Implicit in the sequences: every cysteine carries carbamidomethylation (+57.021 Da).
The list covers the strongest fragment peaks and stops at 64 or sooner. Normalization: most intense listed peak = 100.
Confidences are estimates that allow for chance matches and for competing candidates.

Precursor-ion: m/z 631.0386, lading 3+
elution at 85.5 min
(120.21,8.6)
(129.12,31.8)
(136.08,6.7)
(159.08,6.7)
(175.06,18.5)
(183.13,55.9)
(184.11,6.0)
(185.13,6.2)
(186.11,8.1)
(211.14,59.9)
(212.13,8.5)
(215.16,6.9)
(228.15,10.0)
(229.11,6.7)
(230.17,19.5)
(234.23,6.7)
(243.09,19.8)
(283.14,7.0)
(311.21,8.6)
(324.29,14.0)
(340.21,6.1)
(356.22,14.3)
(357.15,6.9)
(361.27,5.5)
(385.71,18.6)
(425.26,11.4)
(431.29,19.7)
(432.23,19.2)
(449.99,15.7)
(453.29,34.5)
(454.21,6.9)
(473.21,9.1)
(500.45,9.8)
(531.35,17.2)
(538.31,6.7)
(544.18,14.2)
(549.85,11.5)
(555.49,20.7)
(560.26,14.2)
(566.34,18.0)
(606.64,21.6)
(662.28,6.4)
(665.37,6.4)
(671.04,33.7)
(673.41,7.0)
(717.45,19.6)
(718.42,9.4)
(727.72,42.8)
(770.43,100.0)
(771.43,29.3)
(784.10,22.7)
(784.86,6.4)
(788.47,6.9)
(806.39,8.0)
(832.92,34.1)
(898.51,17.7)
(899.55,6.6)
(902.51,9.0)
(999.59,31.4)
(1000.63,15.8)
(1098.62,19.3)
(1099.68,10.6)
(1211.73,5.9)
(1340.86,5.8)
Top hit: AGVPLIEIVTKPIEGAGAR - 99%
Modified residues: none; Molecular formula: C85H147N23O25; Monoisotopic mass: 1890.0938 Da; Precursor error: +0.1 ppm; Explained intensity: 55%; Backbone bonds with an ion: 14 of 18; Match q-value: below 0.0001; Protein's organism: Mycolicibacterium smegmatis; Precursor neutral mass: 1890.094 Da
Peak annotations:
m/z 129.12: b2
m/z 175.06: y1
m/z 228.15: b3
m/z 356.22: y4-H2O
m/z 385.71: y8^2
m/z 431.29: y5
m/z 449.99: y9^2
m/z 500.45: y10^2
m/z 549.85: y11^2
m/z 555.49: y16^3
m/z 560.26: y6
m/z 606.64: y12^2
m/z 671.04: y13^2
m/z 673.41: y7
m/z 727.72: y14^2
m/z 770.43: y8
m/z 771.43: y8+i
m/z 784.10: y15^2
m/z 832.92: y16^2
m/z 898.51: y9
m/z 899.55: y9+i
m/z 999.59: y10
m/z 1000.63: y10+i
m/z 1098.62: y11
m/z 1099.68: y11+i
m/z 1211.73: y12
m/z 1340.86: y13

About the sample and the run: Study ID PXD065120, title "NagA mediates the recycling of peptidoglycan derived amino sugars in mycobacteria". Species sampled: Mycolicibacterium smegmatis. Conditions of this sample: material: whole cells; medium: Middlebrook 7H9; time: mid-exponential phase (OD600 0.8); genotype: nagA deletion mutant. Enzymatic digestion was performed using trypsin. The experiment used Orbitrap Fusion as its mass spectrometer. Expect fragment mass errors of up to 0.5 m/z.